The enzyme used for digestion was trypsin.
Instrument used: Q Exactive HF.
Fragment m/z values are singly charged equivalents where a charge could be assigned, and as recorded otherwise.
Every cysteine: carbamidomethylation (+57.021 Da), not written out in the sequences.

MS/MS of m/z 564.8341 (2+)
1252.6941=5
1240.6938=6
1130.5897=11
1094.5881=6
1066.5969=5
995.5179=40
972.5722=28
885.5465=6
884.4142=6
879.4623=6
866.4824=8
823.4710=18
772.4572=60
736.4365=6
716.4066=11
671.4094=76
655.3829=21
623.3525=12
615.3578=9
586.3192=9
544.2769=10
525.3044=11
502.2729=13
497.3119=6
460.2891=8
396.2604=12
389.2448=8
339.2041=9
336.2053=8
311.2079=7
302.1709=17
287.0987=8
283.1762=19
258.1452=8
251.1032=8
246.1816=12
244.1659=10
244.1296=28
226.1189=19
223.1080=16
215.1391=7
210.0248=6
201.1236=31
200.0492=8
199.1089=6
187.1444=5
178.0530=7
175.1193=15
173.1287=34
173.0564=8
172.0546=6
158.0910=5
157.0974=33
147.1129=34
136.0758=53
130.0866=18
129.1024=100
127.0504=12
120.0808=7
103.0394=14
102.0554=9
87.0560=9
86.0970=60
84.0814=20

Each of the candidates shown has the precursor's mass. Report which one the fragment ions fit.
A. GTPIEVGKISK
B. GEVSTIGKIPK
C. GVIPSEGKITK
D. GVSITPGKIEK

Candidate D.

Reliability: 0.99
Annotated peaks: 84.0814 (imm(K-NH3)) | 86.0970 (imm(L/I)) | 102.0554 (imm(E)) | 129.1024 (a2) | 130.0866 (y1-NH3) | 147.1129 (y1) | 157.0974 (b2) | 173.1287 (SI-CO internal) | 187.1444 (IT-CO internal) | 199.1089 (TP internal) | 201.1236 (SI internal) | 215.1391 (IT internal) | 226.1189 (b3-H2O) | 244.1296 (b3) | 258.1452 (y2-H2O) | 283.1762 (PGK internal) | 302.1709 (SIT internal) | 336.2053 (y6++) | 339.2041 (b4-H2O) | 396.2604 (PGKI internal) | 525.3044 (PGKIE internal) | 671.4094 (y6) | 772.4572 (y7) | 885.5465 (y8) | 972.5722 (y9)